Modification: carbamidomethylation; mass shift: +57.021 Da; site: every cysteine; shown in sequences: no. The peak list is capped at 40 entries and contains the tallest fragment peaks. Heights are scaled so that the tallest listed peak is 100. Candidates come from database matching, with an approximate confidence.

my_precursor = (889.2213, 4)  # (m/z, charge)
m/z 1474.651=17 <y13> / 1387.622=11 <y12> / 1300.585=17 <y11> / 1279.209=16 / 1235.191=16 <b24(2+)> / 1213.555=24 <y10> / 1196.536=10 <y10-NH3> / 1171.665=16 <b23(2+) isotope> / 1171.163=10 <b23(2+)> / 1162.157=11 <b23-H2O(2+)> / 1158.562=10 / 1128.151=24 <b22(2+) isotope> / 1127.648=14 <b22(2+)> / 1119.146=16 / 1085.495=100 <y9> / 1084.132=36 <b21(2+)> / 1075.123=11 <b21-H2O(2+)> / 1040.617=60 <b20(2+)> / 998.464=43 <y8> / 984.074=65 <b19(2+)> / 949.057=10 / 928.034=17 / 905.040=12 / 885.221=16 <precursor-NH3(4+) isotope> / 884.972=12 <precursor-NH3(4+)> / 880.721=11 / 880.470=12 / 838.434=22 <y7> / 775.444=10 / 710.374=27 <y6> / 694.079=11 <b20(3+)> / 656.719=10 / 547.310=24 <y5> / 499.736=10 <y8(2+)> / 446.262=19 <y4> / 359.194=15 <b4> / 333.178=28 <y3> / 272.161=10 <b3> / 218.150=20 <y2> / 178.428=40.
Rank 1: TGISPLALIKGM[Oxidation]TRPLSTLISSSQSCQYTLDAK (confidence 0.90)
Molecular formula: C153H261N41O51S2 | Monoisotopic mass: 3552.8532 Da | Precursor mass error: +0.8 ppm | Share of listed intensity explained: 81% | Bond coverage: 15 of 32 | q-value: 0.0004 | Taxon: Homo sapiens | Observed mass: 3552.856 Da | Residues the ladder does not order: T1-I3, P5-L19, A32-K33

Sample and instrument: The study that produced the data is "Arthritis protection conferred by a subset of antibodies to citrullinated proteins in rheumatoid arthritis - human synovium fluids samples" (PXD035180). Biological source: Homo sapiens. Sample details: material: synovial fluid, immunoprecipitated; clinical group: rheumatoid arthritis. The enzyme used for digestion was trypsin. The fragmentation method was HCD, and the measurements were made on Orbitrap Fusion Lumos.